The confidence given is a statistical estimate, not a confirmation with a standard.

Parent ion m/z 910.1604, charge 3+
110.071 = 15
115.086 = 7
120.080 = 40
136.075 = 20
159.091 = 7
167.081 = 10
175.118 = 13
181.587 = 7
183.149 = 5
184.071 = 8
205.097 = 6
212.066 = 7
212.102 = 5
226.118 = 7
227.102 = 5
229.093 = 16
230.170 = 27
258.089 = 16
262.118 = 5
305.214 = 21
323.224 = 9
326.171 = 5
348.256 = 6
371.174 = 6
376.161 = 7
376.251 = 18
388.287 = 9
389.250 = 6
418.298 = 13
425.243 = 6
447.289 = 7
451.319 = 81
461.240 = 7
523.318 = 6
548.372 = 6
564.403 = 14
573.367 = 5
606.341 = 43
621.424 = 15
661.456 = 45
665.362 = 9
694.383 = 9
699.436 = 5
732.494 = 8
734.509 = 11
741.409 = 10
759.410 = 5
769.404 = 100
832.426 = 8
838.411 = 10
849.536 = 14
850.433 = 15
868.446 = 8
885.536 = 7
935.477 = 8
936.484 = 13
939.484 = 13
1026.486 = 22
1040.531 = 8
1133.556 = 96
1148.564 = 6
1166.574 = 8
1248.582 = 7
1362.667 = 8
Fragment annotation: y1 +K(tmtpro) = 451.32, y2 +L = 564.40, y3 +P = 661.46, y4 +A = 732.49, b1 +(tmtpro)-A = 376.25, b2 +F = 523.32, b4 +GN = 694.38, b6 +SS = 868.45, b7 +A = 939.48, b8 +T = 1040.53, b6-H2O = 850.43, b10-H2O = 1166.57, a1 = 348.26, imm F = 120.08, tag ion = 305.21
ID: (tmtpro)-AFGNSSATGSLFGFSFNAPLK(tmtpro) (99%)
Mods: a TMTpro tag on the N-terminus and a TMTpro tag on K21
Chemical formula: C114[13C]14H192N26[15N]4O35
Monoisotopic mass: 2727.4517 Da
Precursor mass error: +2.8 ppm
Explained intensity: 31%
Bonds covered: 10 of 20
Organism: Mus musculus
Termini: one end was not made by the enzyme
Residues whose order the peaks leave open: G3-N4, G9-N17

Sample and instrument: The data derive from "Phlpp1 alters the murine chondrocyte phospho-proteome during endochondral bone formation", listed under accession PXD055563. Organism(s): Mus musculus. Sample conditions: material: chondrocytes; extract: total protein (unenriched); fraction: 01. Proteins were proteolysed with trypsin. Spectrometer: Orbitrap Fusion Lumos.